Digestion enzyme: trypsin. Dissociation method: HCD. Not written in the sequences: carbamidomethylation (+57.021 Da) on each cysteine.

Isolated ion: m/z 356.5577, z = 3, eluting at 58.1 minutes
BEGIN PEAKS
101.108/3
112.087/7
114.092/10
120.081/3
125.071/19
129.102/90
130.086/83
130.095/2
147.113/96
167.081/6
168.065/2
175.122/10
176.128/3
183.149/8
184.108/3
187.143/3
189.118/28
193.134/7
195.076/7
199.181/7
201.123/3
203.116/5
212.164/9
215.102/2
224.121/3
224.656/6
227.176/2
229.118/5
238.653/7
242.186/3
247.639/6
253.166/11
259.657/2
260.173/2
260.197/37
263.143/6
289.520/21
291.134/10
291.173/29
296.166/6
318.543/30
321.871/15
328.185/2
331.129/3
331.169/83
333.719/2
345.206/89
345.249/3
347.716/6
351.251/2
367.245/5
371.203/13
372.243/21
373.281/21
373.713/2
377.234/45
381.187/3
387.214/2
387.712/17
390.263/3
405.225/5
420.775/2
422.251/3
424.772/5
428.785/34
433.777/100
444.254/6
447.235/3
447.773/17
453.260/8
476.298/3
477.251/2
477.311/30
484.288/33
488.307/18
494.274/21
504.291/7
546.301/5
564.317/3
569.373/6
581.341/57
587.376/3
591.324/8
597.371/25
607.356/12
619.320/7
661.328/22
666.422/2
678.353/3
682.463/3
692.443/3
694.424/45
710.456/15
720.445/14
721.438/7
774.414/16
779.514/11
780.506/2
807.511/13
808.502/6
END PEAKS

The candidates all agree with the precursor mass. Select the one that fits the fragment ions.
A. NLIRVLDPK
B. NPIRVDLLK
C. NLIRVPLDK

Best fit: B
b and y ion matches: 3 for A, 9 for B and 3 for C.

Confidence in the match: almost certain
Annotation:
m/z 147.11: y1
m/z 260.20: y2
m/z 373.28: y3
m/z 187.14: y3++
m/z 488.31: y4
m/z 587.38: y5
m/z 372.24: y6++
m/z 428.79: y7++
m/z 477.31: y8++
m/z 318.54: y8+++
m/z 129.10: y1-H2O
m/z 130.09: y1-NH3
m/z 242.19: y2-H2O
m/z 195.08: b2-NH3
m/z 678.35: b6-NH3
m/z 184.11: a2
m/z 328.19: int VDL
m/z 367.25: int PIR
m/z 371.20: int RVD
m/z 484.29: int IRVD
m/z 581.34: int PIRVD
m/z 694.42: int PIRVDL
m/z 101.11: imm(K)
m/z 112.09: imm(R-NH3)